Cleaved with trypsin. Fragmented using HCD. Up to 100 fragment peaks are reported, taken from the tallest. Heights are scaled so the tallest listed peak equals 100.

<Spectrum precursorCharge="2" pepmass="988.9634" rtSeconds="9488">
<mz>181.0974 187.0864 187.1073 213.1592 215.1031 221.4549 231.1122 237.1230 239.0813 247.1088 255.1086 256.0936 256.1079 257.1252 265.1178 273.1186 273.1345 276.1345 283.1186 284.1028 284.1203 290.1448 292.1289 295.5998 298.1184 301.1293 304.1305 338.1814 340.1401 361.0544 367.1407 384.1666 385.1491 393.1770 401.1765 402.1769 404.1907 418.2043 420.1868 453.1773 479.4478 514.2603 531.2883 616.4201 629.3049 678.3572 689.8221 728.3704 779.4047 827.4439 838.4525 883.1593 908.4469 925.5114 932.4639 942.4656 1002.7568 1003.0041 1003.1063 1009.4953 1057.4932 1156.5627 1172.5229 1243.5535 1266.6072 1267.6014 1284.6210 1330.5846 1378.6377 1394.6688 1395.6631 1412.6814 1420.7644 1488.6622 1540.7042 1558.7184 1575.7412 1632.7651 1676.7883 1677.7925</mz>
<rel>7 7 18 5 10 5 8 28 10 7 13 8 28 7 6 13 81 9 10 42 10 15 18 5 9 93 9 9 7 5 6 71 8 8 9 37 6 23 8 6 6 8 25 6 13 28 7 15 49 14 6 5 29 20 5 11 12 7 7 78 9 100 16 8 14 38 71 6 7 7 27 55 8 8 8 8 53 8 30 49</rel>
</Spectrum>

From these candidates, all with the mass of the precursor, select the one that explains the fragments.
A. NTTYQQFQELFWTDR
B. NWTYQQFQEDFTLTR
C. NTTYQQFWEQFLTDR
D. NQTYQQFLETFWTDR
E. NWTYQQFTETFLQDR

E; NWTYQQFTETFLQDR.

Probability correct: 0.99
Labelled peaks: 1156.56 (y9), 301.13 (b2), 273.13 (a2), 1009.50 (y8), 384.17 (b3-H2O), 1284.62 (y10), 1412.68 (y11), 1575.74 (y12), 1677.79 (y13 iso1), 779.40 (y6), 284.10 (b2-NH3), 1267.60 (y10-NH3), 402.18 (b3), 1676.79 (y13), 908.45 (y7), 237.12 (internal TY-CO), 678.36 (y5), 1395.66 (y11-NH3), 531.29 (y4), 418.20 (y3), 292.13 (internal YQ), 290.14 (y2), 1266.61 (y10-H2O), 273.12 (y2-NH3), 283.12 (b2-H2O), 401.18 (y3-NH3), 276.13 (internal QF), 385.15 (b3-NH3), 393.18 (internal TYQ), 1558.72 (y12-NH3), 420.19 (internal YQQ), 514.26 (y4-NH3), 257.13 (internal QQ), 1394.67 (y11-H2O), 247.11 (internal TY-H2O), 404.19 (internal QQF), 265.12 (internal TY)
Another precursor seems to contribute: DVSYFGDADQFSFTGSADDDVVYQYR, 3+, precursor 989.76. Ions: 215.10 (b2), 338.18 (y2), 629.30 (y4), 728.37 (y5), 827.44 (y6), 942.47 (y7), 1057.49 (y8), 1172.52 (y9), 1243.55 (y10), 1330.58 (y11), 1488.66 (y13)